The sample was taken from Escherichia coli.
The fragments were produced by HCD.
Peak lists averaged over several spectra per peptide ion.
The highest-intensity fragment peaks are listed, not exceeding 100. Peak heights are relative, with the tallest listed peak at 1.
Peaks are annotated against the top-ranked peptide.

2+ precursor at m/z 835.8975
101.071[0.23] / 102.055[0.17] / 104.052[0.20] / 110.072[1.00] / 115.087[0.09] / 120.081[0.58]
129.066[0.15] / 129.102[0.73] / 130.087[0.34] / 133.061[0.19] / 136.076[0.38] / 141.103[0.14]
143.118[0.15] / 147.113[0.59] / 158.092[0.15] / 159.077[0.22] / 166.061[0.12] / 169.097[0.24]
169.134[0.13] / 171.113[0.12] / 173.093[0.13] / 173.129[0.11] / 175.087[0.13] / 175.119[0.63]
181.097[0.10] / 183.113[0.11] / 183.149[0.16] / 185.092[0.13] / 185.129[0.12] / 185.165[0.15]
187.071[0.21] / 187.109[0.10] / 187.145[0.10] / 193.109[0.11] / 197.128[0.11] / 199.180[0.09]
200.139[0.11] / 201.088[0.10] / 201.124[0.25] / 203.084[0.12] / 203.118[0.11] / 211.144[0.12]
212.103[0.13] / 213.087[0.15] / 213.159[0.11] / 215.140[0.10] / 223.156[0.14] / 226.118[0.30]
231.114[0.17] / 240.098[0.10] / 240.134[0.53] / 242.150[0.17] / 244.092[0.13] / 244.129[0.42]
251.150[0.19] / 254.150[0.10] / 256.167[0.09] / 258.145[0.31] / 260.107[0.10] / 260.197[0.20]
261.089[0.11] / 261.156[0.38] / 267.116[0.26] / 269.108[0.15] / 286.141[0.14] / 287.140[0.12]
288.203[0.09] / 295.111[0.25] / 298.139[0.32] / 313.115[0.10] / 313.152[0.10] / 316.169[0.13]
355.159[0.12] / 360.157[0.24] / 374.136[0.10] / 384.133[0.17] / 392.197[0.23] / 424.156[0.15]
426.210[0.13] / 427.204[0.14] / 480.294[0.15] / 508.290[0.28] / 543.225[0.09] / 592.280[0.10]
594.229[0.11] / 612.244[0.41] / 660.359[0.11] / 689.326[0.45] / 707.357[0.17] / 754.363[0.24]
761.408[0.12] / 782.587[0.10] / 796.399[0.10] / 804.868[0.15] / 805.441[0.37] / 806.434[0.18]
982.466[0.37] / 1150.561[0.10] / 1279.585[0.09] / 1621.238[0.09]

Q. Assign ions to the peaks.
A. 102.06 (Imm-E) | 104.05 (Imm-M) | 110.07 (Imm-H) | 129.10 (y1-H2O+) | 130.09 (y1-NH3+) | 147.11 (y1+) | 159.08 (b2+) | 240.13 (b3-H2O+) | 244.13 (y2-NH3+) | 258.15 (b3+) | 261.16 (y2+) | 298.14 (int PAE) | 360.16 (int MDI) | 384.13 (int HMD) | 392.20 (y3+) | 480.29 (a5+) | 508.29 (b5+) | 543.23 (int PAEMN) | 592.28 (y5+) | 689.33 (y6+) | 754.36 (b7+) | 982.47 (b9+) | 1150.56 (b11+) | 1279.59 (b12+)

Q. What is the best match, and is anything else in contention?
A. ASVIHMDIDPAEMNK (secure)

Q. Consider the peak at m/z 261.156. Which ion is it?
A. m/z 261.156 is due to y2+, that is, the last 2 residues (NK), charge 1+.